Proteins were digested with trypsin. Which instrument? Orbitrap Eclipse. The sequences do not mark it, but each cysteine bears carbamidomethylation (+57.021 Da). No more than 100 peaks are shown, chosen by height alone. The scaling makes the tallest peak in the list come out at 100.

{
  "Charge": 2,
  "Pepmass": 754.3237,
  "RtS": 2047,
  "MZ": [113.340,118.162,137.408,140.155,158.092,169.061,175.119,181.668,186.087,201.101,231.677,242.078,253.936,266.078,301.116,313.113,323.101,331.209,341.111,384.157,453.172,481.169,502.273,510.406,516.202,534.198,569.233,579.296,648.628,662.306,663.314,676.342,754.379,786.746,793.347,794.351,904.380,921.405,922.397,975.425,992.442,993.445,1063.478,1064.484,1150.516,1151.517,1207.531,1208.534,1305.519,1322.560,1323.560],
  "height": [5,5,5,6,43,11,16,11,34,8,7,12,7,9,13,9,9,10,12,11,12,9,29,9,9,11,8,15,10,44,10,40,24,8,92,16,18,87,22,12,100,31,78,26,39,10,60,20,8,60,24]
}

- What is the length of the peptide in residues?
  Its length is 15 residues.

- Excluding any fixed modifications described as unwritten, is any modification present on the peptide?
  Negative.

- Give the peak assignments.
  175.119,y1
331.209,y3
502.273,y5
662.306,y6
793.347,y7
921.405,y8
992.442,y9
1063.478,y10
1150.516,y11
1207.531,y12
1322.560,y13
186.087,b2
301.116,b3
516.202,b6
904.380,y8-NH3
975.425,y9-NH3
169.061,b2-NH3
341.111,b4-NH3
569.233,b7-H2O
158.092,a2
663.314,y6 isotope
794.351,y7 isotope
993.445,y9 isotope
1064.484,y10 isotope
1151.517,y11 isotope
1208.534,y12 isotope
1323.560,y13 isotope

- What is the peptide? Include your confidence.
  NADGSAAQMCGNGVR
Conf.: 99%

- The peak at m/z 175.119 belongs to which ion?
  Assignment for m/z 175.119: y1, i.e. the last residue (R), charge 1+.